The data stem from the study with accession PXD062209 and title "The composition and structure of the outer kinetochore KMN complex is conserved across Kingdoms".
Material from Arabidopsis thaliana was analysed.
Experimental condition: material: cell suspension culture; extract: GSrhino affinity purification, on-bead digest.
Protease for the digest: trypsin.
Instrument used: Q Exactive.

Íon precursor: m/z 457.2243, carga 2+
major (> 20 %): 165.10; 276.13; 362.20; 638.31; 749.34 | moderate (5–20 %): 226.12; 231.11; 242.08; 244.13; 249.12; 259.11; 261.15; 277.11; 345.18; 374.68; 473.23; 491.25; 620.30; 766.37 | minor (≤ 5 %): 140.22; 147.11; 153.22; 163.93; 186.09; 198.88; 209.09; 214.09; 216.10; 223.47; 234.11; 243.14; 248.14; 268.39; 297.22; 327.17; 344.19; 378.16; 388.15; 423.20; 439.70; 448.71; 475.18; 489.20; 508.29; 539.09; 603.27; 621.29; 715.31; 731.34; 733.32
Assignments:
y1	147.11
TN internal	216.10
y2-H2O	243.14
y2-NH3	244.13
a2	248.14
b2-NH3	259.11
y2	261.15
b2	276.13
y3-H2O	344.19
y3-NH3	345.18
y3	362.20
y6-H2O++	374.68
FET internal	378.16
b3	423.20
precursor-NH3++	448.71
y4-H2O	473.23
y4	491.25
y5-H2O	620.30
y5-NH3	621.29
y5	638.31
y6-NH3	749.34
y6	766.37
Shortlist:
#1 FQFETNK	high, 99%
Theoretical neutral mass: 912.4341 Da; Explained intensity: 72%; Bonds covered: 6 of 6; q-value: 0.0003; Precursor neutral mass: 912.434 Da